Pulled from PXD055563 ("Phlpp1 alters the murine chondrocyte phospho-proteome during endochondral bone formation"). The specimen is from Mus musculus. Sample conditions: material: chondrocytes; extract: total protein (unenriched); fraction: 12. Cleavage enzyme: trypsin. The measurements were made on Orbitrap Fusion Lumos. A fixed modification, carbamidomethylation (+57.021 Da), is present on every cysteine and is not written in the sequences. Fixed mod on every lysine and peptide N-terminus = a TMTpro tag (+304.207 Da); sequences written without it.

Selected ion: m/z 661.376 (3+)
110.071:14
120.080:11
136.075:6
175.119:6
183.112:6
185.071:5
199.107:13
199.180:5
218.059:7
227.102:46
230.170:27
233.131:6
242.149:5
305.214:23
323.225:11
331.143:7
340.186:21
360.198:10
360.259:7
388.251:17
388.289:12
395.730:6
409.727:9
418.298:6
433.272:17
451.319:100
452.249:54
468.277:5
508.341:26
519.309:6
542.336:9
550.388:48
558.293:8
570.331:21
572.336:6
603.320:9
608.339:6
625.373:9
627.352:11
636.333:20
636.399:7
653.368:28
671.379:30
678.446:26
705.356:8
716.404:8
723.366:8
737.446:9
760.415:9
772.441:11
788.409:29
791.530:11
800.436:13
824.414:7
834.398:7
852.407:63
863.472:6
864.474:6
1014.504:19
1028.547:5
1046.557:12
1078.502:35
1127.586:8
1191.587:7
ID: M(ox)PSSEPELIQVK
Reliability: 0.99
Modified residues: oxidation on M1
Elemental formula: C75[13C]14H150N16[15N]4O27S
Share of listed intensity explained: 50%
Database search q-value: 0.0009
Protein: Neutral amino acid transporter B(0) (Slc1a5, P51912)
Position in protein: 503-514
Protein's organism: Mus musculus
Precursor neutral mass: 1981.106 Da
Residues the ladder does not order: P2-S3, P6-E7
Peaks accounted for: 451.319 -> y1, 852.407 -> b5, 452.249 -> b1, 550.388 -> y2, 1078.502 -> b7, 788.409 -> b5-CH4SO, 678.446 -> y3, 305.214 -> intact tag, 340.186 -> PEL internal, 636.333 -> b3, 1014.504 -> b7-CH4SO, 791.530 -> y4, 723.366 -> b4, 705.356 -> b4-H2O, 1127.586 -> b8-CH4SO, 1191.587 -> b8, 834.398 -> b5-H2O, 824.414 -> a5, 572.336 -> b3-CH4SO, 608.339 -> a3